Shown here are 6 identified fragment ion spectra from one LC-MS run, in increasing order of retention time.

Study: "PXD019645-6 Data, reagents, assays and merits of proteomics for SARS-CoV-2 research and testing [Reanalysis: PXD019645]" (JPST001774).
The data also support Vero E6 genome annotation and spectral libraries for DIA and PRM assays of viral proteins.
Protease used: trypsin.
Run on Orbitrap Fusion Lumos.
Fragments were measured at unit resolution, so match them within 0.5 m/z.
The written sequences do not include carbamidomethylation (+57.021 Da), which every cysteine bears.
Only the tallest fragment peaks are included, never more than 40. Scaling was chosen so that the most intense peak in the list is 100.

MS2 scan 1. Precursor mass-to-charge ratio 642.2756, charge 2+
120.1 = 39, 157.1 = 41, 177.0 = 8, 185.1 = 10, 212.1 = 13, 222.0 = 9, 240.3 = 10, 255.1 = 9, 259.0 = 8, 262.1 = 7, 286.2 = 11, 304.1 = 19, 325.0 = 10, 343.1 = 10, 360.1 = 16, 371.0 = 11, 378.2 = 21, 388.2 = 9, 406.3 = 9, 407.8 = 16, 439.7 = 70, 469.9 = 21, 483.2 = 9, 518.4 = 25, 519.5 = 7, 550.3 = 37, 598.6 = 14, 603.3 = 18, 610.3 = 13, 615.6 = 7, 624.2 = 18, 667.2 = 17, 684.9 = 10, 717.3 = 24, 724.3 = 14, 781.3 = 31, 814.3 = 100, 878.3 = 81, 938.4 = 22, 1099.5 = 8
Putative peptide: GGFGSPGGGSGGM(+15.99)SR
ID confidence: confident
Molecular formula: C50H78N18O20S
Theoretical neutral mass: 1282.5360 Da
Backbone bonds with an ion: 6 of 14
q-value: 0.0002
Matched peaks: 878.3 (y10) | 439.7 (y10²⁺) | 157.1 (y1-H2O) | 120.1 (F immonium) | 781.3 (y9) | 378.2 (a5) | 667.2 (y7) | 724.3 (y8) | 610.3 (y6) | 483.2 (y11²⁺) | 406.3 (b5) | 388.2 (b5-H2O)

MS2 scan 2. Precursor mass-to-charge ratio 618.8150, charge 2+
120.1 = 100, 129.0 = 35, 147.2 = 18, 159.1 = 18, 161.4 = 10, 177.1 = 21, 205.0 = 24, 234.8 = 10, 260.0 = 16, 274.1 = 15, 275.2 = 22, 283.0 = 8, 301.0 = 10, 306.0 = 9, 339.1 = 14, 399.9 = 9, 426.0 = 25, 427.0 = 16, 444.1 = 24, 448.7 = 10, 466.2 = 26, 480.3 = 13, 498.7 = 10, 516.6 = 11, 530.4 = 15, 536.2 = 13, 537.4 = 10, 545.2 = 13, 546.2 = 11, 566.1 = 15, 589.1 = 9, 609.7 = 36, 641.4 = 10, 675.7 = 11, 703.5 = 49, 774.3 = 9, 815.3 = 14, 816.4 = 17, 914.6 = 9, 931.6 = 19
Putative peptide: FGTDLNQGEKK
ID confidence: confident
Molecular formula: C53H85N15O19
Theoretical neutral mass: 1235.6146 Da
Backbone bonds with an ion: 5 of 10
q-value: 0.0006
Matched peaks: 703.5 (y6) | 609.7 (precursor-H2O²⁺) | 129.0 (y1-H2O) | 466.2 (y8²⁺) | 205.0 (b2) | 275.2 (y2) | 177.1 (a2) | 931.6 (y8) | 147.2 (y1) | 816.4 (y7 or b8-NH3) | 815.3 (b8-H2O) | 306.0 (b3) | 914.6 (y8-NH3)

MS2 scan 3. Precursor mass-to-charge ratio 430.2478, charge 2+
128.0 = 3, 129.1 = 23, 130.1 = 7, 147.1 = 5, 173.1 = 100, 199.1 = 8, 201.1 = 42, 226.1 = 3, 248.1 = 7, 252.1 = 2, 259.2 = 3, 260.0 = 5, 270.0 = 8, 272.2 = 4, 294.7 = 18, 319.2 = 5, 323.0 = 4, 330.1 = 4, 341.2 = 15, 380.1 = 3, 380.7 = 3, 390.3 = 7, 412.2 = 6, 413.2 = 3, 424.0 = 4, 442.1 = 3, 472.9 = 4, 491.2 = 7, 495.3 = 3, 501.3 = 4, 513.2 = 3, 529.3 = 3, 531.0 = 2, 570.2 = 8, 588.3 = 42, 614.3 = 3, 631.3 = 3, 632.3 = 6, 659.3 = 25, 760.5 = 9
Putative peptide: SLAPTAATK
ID confidence: confident
Molecular formula: C37H66N10O13
Theoretical neutral mass: 858.4811 Da
Backbone bonds with an ion: 6 of 8
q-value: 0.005
Matched peaks: 173.1 (a2) | 588.3 (y6) | 201.1 (b2) | 659.3 (y7) | 129.1 (y1-H2O) | 294.7 (y6²⁺) | 341.2 (a4) | 570.2 (y6-H2O) | 390.3 (y4) | 248.1 (y2) | 147.1 (y1) | 319.2 (y3) | 330.1 (y7²⁺) | 272.2 (b3)

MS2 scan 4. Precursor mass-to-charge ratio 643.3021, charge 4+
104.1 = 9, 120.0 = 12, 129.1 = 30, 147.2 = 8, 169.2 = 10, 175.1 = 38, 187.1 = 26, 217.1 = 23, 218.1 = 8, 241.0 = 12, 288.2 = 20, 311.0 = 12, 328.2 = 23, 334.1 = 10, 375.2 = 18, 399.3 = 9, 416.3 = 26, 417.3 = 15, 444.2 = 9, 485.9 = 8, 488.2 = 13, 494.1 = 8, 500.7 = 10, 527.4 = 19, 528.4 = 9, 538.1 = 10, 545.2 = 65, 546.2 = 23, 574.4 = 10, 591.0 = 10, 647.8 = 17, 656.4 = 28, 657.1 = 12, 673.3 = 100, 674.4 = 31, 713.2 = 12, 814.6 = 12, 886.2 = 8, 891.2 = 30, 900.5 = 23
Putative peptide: LMKDNKETFGEMSDGDVQEQLR
ID confidence: confident
Molecular formula: C106H172N30O40S2
Theoretical neutral mass: 2569.1789 Da
Backbone bonds with an ion: 10 of 21
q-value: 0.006
Matched peaks: 673.3 (y5) | 545.2 (y4) | 175.1 (y1) | 674.4 (y5 13C) | 416.3 (y3) | 187.1 (b3²⁺) | 546.2 (y4 13C) | 217.1 (a2) | 288.2 (y2) | 647.8 (b11²⁺) | 488.2 (b4) | 120.0 (F immonium) | 657.1 (y17³⁺) | 104.1 (M immonium) | 399.3 (y3-NH3) | 444.2 (y7²⁺)

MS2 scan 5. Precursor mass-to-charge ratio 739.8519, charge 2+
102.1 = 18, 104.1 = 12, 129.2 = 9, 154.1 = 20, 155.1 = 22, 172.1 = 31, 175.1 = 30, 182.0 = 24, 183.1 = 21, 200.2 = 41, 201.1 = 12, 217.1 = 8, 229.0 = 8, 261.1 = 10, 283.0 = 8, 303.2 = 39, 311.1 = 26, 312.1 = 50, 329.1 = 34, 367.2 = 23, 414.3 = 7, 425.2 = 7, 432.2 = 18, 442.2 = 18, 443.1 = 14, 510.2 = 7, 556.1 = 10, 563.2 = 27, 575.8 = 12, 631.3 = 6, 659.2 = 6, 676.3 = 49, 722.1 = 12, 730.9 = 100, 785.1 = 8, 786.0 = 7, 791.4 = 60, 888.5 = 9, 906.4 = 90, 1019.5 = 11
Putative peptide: QAEMLDDLMEKR
ID confidence: confident
Molecular formula: C60H103N17O22S2
Theoretical neutral mass: 1477.6905 Da
Backbone bonds with an ion: 10 of 11
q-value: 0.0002
Matched peaks: 730.9 (precursor-H2O²⁺) | 906.4 (y7) | 791.4 (y6) | 312.1 (b3-NH3) | 676.3 (y5) | 200.2 (b2) | 303.2 (y2) | 329.1 (b3) | 172.1 (a2) | 175.1 (y1) | 563.2 (y4) | 311.1 (b3-H2O) | 182.0 (b2-H2O) | 432.2 (y3) | 442.2 (b4-H2O) | 104.1 (M immonium) | 575.8 (y9²⁺) | 1019.5 (y8) | 510.2 (y8²⁺) | 414.3 (y3-H2O) | 659.2 (y5-NH3) | 631.3 (y10-H2O²⁺)

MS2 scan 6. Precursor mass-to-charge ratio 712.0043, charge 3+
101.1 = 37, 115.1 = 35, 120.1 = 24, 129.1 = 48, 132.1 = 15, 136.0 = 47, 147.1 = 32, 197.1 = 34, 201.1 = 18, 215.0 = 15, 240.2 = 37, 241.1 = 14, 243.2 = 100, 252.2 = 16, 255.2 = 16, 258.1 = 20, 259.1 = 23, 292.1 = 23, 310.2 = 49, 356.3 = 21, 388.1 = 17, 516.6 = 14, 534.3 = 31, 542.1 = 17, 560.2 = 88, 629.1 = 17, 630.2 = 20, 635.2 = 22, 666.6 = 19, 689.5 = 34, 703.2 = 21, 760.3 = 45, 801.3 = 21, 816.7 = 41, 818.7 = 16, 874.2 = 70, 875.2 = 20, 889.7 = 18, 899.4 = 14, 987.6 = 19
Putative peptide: GGQLEEEEKFLNAESYYK
ID confidence: confident
Molecular formula: C95H140N22O34
Theoretical neutral mass: 2132.9902 Da
Backbone bonds with an ion: 10 of 17
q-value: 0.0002
Matched peaks: 243.2 (b3) | 560.2 (y4) | 874.2 (y7) | 310.2 (y2) | 129.1 (y1-H2O) | 136.0 (Y immonium) | 760.3 (y6) | 115.1 (b2) | 689.5 (y5) | 147.1 (y1) | 120.1 (F immonium) | 292.1 (y2-H2O) | 356.3 (b4) | 875.2 (y7 13C) | 987.6 (y8)